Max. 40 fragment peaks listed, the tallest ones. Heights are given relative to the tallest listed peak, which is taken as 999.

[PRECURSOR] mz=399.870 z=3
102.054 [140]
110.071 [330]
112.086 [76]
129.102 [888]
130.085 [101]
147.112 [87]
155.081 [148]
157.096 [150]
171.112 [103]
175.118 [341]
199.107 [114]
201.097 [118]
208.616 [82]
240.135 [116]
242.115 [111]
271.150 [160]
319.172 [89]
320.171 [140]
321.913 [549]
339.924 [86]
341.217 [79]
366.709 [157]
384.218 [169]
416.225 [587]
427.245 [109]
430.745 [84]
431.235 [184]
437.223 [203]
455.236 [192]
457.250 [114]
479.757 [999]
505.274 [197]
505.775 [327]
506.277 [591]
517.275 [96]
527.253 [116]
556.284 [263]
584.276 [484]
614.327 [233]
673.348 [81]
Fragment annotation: 175.118 -> y1, 319.172 -> y3, 416.225 -> y4, 208.616 -> y4^2, 517.275 -> y5, 614.327 -> y6, 271.150 -> b3, 455.236 -> b5, 584.276 -> b6, 437.223 -> b5-H2O, 556.284 -> a6, 242.115 -> int. GPS, 102.054 -> immonium E, 112.086 -> immonium R-NH3
Leading candidate: RGGPSEPTPGSR [99%]
Elemental formula: C48H80N18O18
Observed mass: 1196.588 Da
Order not fixed by the main ion series: R1-G3, P4-S5, G10-S11

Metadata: The sample: run type: standard. Fragmentation technique: HCD. These are synthetic peptides, not a digest.